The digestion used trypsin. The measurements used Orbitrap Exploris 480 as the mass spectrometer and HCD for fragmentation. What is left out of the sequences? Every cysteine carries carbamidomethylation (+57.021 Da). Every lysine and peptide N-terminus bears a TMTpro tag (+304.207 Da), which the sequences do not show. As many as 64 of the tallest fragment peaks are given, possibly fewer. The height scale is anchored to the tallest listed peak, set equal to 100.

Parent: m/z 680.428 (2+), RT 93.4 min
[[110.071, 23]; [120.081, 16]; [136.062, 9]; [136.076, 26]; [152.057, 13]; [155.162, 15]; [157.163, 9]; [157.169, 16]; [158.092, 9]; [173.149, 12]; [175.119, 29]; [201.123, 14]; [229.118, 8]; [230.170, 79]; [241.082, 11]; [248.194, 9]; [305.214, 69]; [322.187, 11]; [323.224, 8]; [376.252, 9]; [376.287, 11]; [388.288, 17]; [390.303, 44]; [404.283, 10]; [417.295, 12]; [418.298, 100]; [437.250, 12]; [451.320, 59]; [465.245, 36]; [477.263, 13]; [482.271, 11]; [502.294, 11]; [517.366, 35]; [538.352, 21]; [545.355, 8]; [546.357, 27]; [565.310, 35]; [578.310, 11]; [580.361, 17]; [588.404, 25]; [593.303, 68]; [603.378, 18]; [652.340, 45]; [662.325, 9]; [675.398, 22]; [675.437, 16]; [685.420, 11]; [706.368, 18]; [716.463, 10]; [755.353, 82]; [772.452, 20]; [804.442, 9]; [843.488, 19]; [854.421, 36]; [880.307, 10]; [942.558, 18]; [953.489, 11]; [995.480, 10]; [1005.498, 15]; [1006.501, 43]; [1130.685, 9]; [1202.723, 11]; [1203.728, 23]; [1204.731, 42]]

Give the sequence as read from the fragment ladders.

The precursor m/z of 680.428 at charge 2+ translates to a neutral mass of 1358.841 Da.

y-ion ladder, read starting at the C-terminus, from H2O plus a proton (19.018):
y1 451.320: +432.302 = K(+304.21)
y2 538.352: +87.032 = S
y3 685.420: +147.068 = F
y4 772.452: +87.032 = S
y5 843.488: +71.036 = A
y6 942.558: +99.070 = V
Mass difference, last y ion to MH+: 417.29 = L/I with the terminal +304.21

From the N-terminus, the b series, with one proton (1.007) as its origin:
b1 418.298: +417.291 = L/I with the terminal +304.21
b2 517.366: +99.068 = V
b3 588.404: +71.038 = A
b4 675.437: +87.033 = S
Going from the last b ion to the whole peptide (MH+ minus water): 666.40 = an unresolved gap

For the matched peptide, IVASFSK, the calculated mass is 1358.842 Da. The masses do not tell L from I, so that choice is not read from the ladders.

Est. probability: 0.99
Marked peaks:
- b1+, 418.298
- intact tag, 305.214
- y1+, 451.320
- a1+, 390.303
- b2+, 517.366
- b3+, 588.404
- y2+, 538.352
- y4+, 772.452
- y5+, 843.488
- y6+, 942.558
- b4+, 675.437
- Imm-F, 120.081
- y3+, 685.420